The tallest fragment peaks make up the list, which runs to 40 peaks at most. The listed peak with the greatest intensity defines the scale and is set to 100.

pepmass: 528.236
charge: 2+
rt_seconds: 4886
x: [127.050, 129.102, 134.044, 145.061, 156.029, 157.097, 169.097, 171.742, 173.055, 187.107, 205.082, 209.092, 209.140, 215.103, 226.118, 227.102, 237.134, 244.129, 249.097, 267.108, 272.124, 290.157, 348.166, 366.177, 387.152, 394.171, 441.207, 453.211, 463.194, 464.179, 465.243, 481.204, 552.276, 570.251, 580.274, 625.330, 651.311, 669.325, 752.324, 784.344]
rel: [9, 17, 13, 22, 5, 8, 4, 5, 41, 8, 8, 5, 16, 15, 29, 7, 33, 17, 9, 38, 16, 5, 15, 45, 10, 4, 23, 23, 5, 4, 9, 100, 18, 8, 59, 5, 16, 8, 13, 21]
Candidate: DGVDVEHVAD, 99%
Chemical formula: C43H66N12O19 | Calculated monoisotopic mass: 1054.4567 Da | Bonds covered: 8 of 9 | Measured neutral mass: 1054.457 Da | Peptide ends: one end was not made by the enzyme | Order taken from the database: D1-G2
Identified fragments: y1 (134.04); a2 (145.06); b2 (173.06); y2 (205.08); a3 (244.13); b3 (272.12); VEH-H2O internal (348.17); VEH internal (366.18); b4 (387.15); y4 (441.21); VEHV internal (465.24); DVEH internal (481.20); y5 (570.25); y6-H2O (651.31); y6 (669.33); b7 (752.32); y7 (784.34)

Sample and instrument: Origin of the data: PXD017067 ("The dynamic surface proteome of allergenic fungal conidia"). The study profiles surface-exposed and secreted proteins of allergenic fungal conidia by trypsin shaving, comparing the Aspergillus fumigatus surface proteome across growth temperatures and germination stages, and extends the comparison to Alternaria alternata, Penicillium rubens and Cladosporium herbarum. Recorded for this sample: strain: CEA10; material: resting conidia. Protease used: trypsin. Source instrument: Q Exactive.